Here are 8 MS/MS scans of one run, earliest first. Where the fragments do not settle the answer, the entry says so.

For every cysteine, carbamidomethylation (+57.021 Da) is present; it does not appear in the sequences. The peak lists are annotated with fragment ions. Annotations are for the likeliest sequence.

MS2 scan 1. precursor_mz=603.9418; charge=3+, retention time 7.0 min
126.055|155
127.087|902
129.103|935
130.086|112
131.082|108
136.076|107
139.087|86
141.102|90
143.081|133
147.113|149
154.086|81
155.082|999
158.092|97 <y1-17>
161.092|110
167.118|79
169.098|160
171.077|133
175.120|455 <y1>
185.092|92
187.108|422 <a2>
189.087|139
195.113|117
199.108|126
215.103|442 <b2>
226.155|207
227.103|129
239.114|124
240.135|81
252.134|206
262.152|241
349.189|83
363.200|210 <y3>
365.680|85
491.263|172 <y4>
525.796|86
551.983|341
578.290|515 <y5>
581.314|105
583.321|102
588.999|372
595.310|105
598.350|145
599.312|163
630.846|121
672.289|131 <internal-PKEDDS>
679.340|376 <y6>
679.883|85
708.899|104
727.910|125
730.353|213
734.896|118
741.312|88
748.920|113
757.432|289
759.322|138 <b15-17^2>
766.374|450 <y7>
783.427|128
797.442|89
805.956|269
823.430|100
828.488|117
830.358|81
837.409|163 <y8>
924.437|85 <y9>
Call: (+26.02)-STPKEDDSSASTSQSTR [tentative, 45%]
Neutral mass: 1808.804 Da

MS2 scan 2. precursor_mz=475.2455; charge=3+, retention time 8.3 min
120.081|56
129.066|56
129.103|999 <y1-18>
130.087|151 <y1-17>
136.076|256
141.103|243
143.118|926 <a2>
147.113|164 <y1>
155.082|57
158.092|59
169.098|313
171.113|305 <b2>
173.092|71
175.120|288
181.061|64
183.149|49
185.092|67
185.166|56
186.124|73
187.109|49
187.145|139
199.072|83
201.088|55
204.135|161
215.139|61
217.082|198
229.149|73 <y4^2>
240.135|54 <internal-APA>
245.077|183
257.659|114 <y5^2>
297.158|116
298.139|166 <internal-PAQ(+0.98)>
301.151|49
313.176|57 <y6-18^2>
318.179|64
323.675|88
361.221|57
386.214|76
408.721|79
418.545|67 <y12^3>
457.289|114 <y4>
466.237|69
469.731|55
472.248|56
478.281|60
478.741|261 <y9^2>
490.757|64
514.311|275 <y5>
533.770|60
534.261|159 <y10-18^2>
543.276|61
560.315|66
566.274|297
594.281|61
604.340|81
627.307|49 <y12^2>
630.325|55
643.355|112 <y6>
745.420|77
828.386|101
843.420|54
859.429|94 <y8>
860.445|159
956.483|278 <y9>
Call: VAPAQ(+0.98)PSEEGPGRK [fairly confident, 95%]
Monoisotopic mass: 1422.7103 Da | Backbone bonds with an ion: 7 of 13 | Neutral mass: 1422.715 Da

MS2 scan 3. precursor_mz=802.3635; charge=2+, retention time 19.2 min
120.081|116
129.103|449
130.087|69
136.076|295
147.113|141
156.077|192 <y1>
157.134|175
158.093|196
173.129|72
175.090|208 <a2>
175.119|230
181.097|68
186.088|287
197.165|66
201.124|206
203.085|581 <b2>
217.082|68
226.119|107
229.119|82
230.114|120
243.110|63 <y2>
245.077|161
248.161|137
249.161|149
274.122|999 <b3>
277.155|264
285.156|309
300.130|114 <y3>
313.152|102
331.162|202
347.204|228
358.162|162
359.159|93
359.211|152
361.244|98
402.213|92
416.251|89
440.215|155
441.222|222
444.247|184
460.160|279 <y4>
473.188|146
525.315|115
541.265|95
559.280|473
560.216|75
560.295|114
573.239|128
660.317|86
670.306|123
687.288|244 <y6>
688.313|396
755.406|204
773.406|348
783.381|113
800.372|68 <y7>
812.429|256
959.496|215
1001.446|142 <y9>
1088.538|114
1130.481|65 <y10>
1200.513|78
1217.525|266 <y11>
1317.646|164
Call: MAAISESNINLCGSH [confident, 99%]
Monoisotopic mass: 1602.7130 Da | Backbone bonds with an ion: 11 of 14 | Neutral mass: 1602.712 Da

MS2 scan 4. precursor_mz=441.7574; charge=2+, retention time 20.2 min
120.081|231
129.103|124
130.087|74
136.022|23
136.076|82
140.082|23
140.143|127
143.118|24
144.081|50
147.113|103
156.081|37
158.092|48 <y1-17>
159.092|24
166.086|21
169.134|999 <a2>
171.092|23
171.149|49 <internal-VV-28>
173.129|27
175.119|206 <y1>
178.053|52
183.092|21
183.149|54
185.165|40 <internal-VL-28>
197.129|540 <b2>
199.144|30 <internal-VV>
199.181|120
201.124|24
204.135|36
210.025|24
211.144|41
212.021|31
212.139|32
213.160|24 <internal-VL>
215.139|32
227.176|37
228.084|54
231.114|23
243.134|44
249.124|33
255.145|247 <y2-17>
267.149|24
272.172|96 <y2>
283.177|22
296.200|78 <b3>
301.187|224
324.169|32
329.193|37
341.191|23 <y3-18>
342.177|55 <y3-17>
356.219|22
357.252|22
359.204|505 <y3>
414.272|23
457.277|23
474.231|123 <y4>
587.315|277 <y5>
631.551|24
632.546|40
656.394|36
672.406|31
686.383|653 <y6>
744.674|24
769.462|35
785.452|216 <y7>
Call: PVVLDSPR [confident, 99%]
Monoisotopic mass: 881.4971 Da | Backbone bonds with an ion: 7 of 7 | Neutral mass: 881.500 Da

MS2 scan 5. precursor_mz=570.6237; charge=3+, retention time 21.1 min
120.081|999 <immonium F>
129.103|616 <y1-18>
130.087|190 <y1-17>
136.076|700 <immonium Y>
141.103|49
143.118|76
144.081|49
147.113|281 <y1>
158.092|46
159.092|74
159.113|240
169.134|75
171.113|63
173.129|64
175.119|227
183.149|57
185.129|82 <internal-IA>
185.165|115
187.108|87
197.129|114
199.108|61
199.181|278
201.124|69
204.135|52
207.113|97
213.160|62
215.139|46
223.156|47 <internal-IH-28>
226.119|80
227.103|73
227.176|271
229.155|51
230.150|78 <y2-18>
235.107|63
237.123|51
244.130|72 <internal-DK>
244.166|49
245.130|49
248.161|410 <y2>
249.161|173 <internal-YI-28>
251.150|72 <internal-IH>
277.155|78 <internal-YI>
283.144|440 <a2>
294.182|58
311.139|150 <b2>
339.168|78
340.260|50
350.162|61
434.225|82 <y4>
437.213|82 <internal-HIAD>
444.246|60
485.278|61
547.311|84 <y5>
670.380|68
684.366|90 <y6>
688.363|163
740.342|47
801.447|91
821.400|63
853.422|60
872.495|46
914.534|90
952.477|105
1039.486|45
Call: FYIDKDMIHIADTK [fairly confident, 90%]
Monoisotopic mass: 1708.8494 Da | Backbone bonds with an ion: 6 of 13 | Neutral mass: 1708.849 Da

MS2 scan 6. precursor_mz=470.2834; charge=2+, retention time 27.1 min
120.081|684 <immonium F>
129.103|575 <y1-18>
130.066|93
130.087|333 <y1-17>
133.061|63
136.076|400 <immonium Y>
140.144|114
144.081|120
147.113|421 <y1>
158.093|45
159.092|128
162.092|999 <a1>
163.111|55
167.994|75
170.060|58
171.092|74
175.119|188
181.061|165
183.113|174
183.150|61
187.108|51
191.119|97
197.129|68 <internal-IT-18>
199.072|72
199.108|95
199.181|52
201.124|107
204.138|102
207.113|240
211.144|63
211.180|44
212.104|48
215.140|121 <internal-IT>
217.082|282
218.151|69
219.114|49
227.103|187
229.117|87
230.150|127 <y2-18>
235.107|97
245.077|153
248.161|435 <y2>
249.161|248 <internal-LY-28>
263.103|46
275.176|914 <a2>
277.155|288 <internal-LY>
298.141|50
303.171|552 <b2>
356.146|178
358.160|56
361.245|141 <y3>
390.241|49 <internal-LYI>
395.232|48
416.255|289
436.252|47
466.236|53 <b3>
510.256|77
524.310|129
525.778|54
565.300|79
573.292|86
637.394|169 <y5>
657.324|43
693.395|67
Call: (+42.01)-FLYIITK [tentative, 45%]; else (+42.01)-FLYLLTK [tentative, 45%]
These differ only by I and L, which have the same mass.
Neutral mass: 938.552 Da

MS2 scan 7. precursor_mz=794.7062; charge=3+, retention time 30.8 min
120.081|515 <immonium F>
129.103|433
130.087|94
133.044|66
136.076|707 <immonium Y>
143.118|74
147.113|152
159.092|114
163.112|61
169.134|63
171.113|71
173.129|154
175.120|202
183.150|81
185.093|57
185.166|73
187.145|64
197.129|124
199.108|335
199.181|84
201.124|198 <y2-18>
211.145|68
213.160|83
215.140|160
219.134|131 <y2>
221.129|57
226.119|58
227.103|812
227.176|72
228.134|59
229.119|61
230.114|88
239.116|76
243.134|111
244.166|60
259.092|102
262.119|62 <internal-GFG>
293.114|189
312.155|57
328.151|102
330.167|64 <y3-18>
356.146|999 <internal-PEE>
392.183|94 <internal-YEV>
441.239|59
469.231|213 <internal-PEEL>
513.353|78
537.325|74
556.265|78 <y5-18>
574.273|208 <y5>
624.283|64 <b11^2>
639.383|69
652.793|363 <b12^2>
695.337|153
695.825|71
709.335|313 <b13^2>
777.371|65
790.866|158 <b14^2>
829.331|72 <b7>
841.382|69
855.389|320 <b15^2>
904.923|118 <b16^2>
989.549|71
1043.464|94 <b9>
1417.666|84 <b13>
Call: KMGEDMHTIGFGIYEVPEELS [fairly confident, 90%]
Monoisotopic mass: 2381.0919 Da | Backbone bonds with an ion: 9 of 20 | Neutral mass: 2381.097 Da

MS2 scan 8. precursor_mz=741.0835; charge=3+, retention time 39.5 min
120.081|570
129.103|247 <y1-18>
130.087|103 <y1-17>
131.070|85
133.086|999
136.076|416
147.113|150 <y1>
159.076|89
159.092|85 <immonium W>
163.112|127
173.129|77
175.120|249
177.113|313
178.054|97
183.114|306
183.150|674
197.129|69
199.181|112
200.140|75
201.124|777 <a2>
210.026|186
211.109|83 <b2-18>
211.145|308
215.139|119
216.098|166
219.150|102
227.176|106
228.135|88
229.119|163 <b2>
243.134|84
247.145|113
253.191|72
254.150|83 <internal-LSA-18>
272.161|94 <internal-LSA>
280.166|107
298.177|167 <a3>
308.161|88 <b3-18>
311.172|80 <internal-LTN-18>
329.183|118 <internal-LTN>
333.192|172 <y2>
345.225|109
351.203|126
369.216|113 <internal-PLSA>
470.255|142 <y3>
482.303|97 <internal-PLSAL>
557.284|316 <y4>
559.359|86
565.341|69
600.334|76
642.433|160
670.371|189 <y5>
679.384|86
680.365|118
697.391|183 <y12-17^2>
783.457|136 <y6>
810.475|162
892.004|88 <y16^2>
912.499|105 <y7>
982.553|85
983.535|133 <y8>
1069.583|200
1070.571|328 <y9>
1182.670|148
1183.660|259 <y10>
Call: EVPLSALTNILSAQ(+0.98)LISHWK [fairly confident, 85%]; else EVPLSALTN(+0.98)ILSAQLISHWK [doubtful, 10%]
The peaks do not settle the modification site.
Monoisotopic mass: 2220.2154 Da | Backbone bonds with an ion: 12 of 19 | Neutral mass: 2220.229 Da

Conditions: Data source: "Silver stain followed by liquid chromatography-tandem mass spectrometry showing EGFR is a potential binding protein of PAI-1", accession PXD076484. Source species: Homo sapiens. Anti-Flag affinity gel immunoprecipitation from Panc-1 lysates, Flag-peptide elution, gel electrophoresis with silver stain, LC-MS/MS on Q Exactive Plus. Conditions of this sample: strain: Panc-1; material: pancreatic ductal adenocarcinoma cells; treatment: pull-down with bait Flag-PAI-1; extract: anti-Flag immunoprecipitate. Digestion was done with trypsin. Spectra from Q Exactive Plus, fragmentation method HCD.